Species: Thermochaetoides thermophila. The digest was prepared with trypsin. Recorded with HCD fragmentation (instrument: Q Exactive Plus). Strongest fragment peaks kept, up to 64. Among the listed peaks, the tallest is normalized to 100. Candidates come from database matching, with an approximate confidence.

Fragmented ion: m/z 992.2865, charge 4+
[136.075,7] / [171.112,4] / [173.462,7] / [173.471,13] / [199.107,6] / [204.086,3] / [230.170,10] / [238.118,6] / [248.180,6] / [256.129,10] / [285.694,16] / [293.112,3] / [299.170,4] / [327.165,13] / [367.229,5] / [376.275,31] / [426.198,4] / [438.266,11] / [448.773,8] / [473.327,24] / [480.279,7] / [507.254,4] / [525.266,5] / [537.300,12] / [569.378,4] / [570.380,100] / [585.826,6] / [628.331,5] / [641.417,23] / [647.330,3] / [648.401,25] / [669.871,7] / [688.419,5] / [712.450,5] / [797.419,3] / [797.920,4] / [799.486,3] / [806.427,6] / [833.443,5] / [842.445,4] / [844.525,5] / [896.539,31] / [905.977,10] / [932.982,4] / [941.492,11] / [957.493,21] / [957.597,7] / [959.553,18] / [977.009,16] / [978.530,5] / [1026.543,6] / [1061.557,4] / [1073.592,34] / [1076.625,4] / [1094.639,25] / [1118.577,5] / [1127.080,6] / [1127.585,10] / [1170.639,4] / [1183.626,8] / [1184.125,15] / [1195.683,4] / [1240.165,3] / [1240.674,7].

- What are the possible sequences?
  (+229.16)-HAPLPVDNPPAWSAQAAVSNILYETPTPSAAPPK(+229.16) (prob. 0.99)

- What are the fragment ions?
  imm Y 136.075
int(AV) 171.112
int(TP) 199.107
tag ion 230.170
int(PSA-H2O) 238.118
int(PSA) 256.129
y3²⁺ 285.694
int(YE) 293.112
int(PSAA) 327.165
b1 367.229
y1 376.275
int(PVDN) 426.198
b2 438.266
y7²⁺ 448.773
y2 473.327
b7²⁺ 480.279
int(PTPSAA) 525.266
b8²⁺ 537.300
y3 570.380
b9²⁺ 585.826
y4 641.417
b4 648.401
b11²⁺ 669.871
y5 712.450
b13-H2O²⁺ 797.419
b13-NH3²⁺ 797.920
y6 799.486
b13²⁺ 806.427
b6 844.525
y7 896.539
b15²⁺ 905.977
b16-NH3²⁺ 932.982
b16²⁺ 941.492
b7 959.553
b17²⁺ 977.009
b18²⁺ 1026.543
b19-NH3²⁺ 1061.557
b8 1073.592
y9-H2O 1076.625
y9 1094.639
b20-NH3²⁺ 1118.577
b20²⁺ 1127.080
b20²⁺ iso1 1127.585
b9 1170.639
b21²⁺ 1183.626
b21²⁺ iso1 1184.125
y10 1195.683
b22²⁺ 1240.165
b22²⁺ iso1 1240.674

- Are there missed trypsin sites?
  Zero.

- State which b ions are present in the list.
  b1, b2, b4, b6, b7, b8, b9, b11, b13, b15, b16, b17, b18, b20, b21 and b22.